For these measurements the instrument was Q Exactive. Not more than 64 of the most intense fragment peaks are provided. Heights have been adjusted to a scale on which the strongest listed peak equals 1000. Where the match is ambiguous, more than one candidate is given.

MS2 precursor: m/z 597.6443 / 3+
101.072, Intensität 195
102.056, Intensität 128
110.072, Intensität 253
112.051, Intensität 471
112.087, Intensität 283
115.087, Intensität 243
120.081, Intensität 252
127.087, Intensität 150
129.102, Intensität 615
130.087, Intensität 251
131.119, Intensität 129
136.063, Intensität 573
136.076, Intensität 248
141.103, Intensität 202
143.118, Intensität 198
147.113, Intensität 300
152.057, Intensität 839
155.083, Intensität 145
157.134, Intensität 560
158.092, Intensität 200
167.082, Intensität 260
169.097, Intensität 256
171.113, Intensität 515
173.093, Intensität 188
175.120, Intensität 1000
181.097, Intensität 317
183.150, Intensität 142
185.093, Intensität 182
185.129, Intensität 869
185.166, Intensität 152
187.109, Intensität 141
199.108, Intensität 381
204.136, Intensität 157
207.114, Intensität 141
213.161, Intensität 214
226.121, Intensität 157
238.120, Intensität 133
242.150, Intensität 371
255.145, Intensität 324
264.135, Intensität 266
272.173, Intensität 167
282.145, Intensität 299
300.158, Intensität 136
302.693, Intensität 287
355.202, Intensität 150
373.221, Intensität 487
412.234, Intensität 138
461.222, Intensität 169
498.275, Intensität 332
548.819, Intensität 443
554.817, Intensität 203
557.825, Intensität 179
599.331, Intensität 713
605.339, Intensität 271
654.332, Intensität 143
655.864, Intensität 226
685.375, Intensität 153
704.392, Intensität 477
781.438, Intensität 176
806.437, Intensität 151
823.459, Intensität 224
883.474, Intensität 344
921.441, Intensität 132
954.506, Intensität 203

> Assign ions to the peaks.
y1+ (175.120) | y3+ (373.221) | y8+ (921.441) | y8++ (461.222) | y12++ (654.332) | b2+ (185.129) | y1-NH3+ (158.092) | y8-H3PO4+ (823.459) | y8-H3PO4++ (412.234) | y10-H3PO4++ (498.275) | y11-H3PO4++ (554.817) | y12-H3PO4++ (605.339) | y13-H3PO4++ (655.864) | y14-H3PO4++ (704.392) | b8-H2O+ (781.438) | a2+ (157.134) | internal-PAG (226.121) | internal-TPT-H2O (282.145) | internal-TPT (300.158) | imm. R-NH3 (112.087)

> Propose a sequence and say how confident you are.
  IATPTTLTAPAGRS[Phospho]PTR (prob. 98%)

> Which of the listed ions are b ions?
b2.

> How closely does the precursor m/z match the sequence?
Computed m/z 597.6435, giving +1.3 ppm error.

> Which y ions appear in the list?
y1, y3, y8 and y12.